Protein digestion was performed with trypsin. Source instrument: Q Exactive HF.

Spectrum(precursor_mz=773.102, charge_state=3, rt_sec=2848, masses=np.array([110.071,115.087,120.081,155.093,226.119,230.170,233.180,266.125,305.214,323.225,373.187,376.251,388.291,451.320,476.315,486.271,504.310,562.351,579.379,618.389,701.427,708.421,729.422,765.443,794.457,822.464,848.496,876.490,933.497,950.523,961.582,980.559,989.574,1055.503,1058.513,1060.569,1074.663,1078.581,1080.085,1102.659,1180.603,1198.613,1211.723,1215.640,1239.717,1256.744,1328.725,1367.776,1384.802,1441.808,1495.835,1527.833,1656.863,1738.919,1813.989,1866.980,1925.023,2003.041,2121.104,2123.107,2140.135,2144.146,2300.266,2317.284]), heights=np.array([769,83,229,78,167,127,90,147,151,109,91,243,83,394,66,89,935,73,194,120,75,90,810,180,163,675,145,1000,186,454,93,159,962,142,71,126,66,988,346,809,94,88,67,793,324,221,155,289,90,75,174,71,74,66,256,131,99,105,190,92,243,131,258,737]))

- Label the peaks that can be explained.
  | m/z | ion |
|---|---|
| 451.320 | y1 |
| 579.379 | y2 |
| 708.421 | y3 |
| 765.443 | y4 |
| 822.464 | y5 |
| 950.523 | y6 |
| 1078.581 | y7 |
| 1215.640 | y8 |
| 1328.725 | y9 |
| 1441.808 | y10 |
| 1813.989 | y13 |
| 376.251 | b1 |
| 504.310 | b2 |
| 729.422 | b4 |
| 876.490 | b5 |
| 989.574 | b6 |
| 1102.659 | b7 |
| 1239.717 | b8 |
| 1367.776 | b9 |
| 1495.835 | b10 |
| 1738.919 | b13 |
| 1866.980 | b14 |
| 562.351 | y2-17 |
| 933.497 | y6-17 |
| 1060.569 | y7-18 |
| 1198.613 | y8-17 |
| 1925.023 | y14-17 |
| 476.315 | a2 |
| 701.427 | a4 |
| 848.496 | a5 |
| 961.582 | a6 |
| 1074.663 | a7 |
| 1211.723 | a8 |
| 2317.284 | p |
| 226.119 | int QP |
| 266.125 | int HQ |
| 373.187 | int PQF |
| 486.271 | int PQFL |
| 110.071 | imm H |
| 120.081 | imm F |
| 305.214 | tag ion |

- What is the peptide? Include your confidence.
    (+304.21)-AQPQFLIHQQGGEQK(+304.21): 99%

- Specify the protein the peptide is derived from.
  Ankyrin repeat domain containing 50 (Ankrd50, F1LWB9), residues 1340 to 1354 (not unique: other genes encoding it, 1).